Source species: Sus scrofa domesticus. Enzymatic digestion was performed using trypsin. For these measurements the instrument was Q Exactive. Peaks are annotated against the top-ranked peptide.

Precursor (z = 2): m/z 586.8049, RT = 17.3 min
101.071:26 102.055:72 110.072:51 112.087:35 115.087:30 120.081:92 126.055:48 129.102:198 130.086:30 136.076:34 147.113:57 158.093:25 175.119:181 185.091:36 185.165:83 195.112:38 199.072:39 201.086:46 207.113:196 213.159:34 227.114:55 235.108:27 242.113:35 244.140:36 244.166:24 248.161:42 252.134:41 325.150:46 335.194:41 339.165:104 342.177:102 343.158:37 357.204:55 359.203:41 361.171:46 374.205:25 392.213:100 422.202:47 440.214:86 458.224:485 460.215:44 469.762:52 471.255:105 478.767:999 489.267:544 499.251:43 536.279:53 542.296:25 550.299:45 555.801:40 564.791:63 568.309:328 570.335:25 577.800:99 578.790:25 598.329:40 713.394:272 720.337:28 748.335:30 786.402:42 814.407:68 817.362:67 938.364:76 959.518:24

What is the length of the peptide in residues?
It contains 11 residues.

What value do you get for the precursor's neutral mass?
It comes to 1171.595 Da, via (m/z − 1.00728) × 2.

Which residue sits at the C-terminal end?
R (arginine).

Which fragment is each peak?
112.087: imm. R-NH3; 158.093: y1-NH3; 175.119: y1; 199.072: b2-H2O; 244.140: y2-H2O; 342.177: y3-NH3; 357.204: y7++; 359.203: y3; 460.215: b4; 469.762: y9-H2O++; 478.767: y9++; 536.279: y10++; 577.800: p-H2O++; 598.329: y6-H2O; 713.394: y7; 814.407: b8

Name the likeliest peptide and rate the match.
{"TN(deam)SRPTGVPSR": "99%"}

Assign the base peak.
The signal at m/z 478.767 corresponds to y9++, namely the last 9 residues (SRPTGVPSR), charge 2+.